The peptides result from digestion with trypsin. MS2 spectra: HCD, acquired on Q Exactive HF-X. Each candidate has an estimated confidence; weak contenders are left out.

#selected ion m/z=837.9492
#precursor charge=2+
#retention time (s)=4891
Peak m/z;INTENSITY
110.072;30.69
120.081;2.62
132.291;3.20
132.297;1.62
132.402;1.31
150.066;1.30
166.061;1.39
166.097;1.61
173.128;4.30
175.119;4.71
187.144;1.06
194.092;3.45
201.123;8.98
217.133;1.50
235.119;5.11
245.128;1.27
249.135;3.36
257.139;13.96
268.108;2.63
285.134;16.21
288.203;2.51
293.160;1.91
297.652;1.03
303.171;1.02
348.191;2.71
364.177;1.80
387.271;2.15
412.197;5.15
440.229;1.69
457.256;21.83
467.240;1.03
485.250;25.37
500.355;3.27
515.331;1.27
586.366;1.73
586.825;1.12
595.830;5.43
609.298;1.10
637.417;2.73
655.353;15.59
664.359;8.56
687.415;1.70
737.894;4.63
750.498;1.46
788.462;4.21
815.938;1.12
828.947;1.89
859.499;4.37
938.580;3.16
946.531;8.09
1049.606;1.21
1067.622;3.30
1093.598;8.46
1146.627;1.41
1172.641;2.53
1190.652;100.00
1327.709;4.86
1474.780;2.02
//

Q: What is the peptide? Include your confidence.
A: TVFHPFSATTAGGILR
ID confidence: 99%

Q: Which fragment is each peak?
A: {"175.119": "y1", "288.203": "y2", "515.331": "y5", "586.366": "y6", "687.415": "y7", "788.462": "y8", "859.499": "y9", "946.531": "y10", "1093.598": "y11", "1190.652": "y12", "595.830": "y12^2", "1327.709": "y13", "664.359": "y13^2", "1474.780": "y14", "737.894": "y14^2", "201.123": "b2", "348.191": "b3", "485.250": "b4", "609.298": "b12^2", "1172.641": "y12-H2O", "586.825": "y12-H2O^2", "655.353": "y13-H2O^2", "467.240": "b4-H2O", "173.128": "a2", "457.256": "a4", "828.947": "precursor-H2O^2", "217.133": "int PF-CO", "235.119": "int HP", "245.128": "int PF", "257.139": "int FH-CO", "285.134": "int FH", "110.072": "imm. H", "120.081": "imm. F"}

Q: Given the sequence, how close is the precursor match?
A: With a calculated m/z of 837.9517, the error comes to -3.0 ppm.

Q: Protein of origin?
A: Large ribosomal subunit protein uL30m (A0A0F7SJX9), residues 154 to 169.

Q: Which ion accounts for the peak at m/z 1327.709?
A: That's y13 at m/z 1327.709, in other words the last 13 residues (HPFSATTAGGILR), charge 1+.

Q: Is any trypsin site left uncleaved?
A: No.